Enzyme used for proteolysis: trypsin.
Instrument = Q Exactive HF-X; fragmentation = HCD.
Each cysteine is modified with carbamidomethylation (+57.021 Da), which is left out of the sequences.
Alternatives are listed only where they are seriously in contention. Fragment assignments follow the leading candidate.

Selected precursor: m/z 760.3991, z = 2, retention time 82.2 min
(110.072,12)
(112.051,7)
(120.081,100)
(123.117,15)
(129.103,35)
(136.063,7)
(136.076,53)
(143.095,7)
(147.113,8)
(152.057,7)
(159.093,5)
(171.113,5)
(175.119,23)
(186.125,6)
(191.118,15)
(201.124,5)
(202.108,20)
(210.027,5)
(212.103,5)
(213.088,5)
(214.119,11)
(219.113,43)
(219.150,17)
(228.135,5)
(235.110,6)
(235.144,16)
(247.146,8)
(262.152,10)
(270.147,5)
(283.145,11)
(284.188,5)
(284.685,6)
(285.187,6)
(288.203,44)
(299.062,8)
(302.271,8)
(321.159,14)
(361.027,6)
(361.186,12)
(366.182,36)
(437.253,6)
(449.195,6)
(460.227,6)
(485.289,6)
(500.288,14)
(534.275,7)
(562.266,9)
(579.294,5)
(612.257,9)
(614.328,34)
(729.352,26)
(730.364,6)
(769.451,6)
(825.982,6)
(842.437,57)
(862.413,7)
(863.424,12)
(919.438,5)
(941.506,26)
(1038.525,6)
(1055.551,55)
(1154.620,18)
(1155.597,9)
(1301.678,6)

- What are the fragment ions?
  120.081: Imm-F, 175.119: y1, 186.125: internal VN-CO, 191.118: a2, 212.103: internal NP, 213.088: internal PD, 214.119: internal VN, 219.113: b2, 219.150: internal FV-CO, 247.146: internal FV, 288.203: y2, 361.186: internal FVN, 366.182: b3, 500.288: y4, 562.266: b5-NH3, 579.294: b5, 614.328: y5, 729.352: y6, 842.437: y7, 941.506: y8, 1038.525: y9-NH3, 1055.551: y9, 1154.620: y10, 1301.678: y11

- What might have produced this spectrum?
  FAFVNVLDNPDIR (99%)

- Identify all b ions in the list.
  b2, b3 and b5.

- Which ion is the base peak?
  The peak at m/z 120.081 is assigned to Imm-F, which represents the immonium ion of phenylalanine.

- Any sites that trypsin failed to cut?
  No missed sites.

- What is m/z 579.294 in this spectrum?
  The m/z 579.294 peak is b5, meaning the first 5 residues (FAFVN), charge 1+.